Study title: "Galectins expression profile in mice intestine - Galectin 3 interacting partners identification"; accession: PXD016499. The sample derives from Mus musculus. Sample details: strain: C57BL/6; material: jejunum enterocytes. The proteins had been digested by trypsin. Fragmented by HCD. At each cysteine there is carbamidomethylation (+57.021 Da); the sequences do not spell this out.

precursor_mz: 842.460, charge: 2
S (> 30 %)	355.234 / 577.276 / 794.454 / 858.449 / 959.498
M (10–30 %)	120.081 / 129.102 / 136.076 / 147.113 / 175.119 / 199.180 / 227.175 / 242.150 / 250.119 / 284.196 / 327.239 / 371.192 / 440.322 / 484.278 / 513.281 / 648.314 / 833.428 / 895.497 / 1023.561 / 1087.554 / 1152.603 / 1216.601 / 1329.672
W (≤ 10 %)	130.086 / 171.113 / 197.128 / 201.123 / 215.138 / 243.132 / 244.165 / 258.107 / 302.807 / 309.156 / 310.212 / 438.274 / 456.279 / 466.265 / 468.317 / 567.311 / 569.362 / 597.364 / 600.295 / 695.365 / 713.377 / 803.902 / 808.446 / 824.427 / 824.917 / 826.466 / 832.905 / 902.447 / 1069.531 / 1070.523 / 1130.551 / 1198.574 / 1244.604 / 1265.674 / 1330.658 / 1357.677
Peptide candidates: {"LLGALEQTPLAPM[Oxidation]ASR": "99%"}
Modified residues: oxidation on M13 | Chemical formula: C73H126N20O23S | Monoisotopic mass: 1682.9025 Da | Source protein: Myosin XVB (Myo15b, I7HPW8) | Taxon: Mus musculus | Order not fixed by the main ion series: P9-L10, P12-S15
Fragment assignments:
171.113	int LG
175.119	y1
199.180	a2
215.138	int LE-CO
227.175	b2
242.150	int LGA
243.132	int LE
258.107	int EQ
284.196	b3
327.239	a4
355.234	b4
371.192	int LEQ
440.322	a5
468.317	b5
513.281	y5-CH4SO
569.362	a6
577.276	y5
597.364	b6
600.295	y11-NH3++
648.314	y6
794.454	y8-CH4SO
826.466	b8
858.449	y8
895.497	y9-CH4SO
959.498	y9
1023.561	y10-CH4SO
1070.523	y10-NH3
1087.554	y10
1152.603	y11-CH4SO
1216.601	y11
1329.672	y12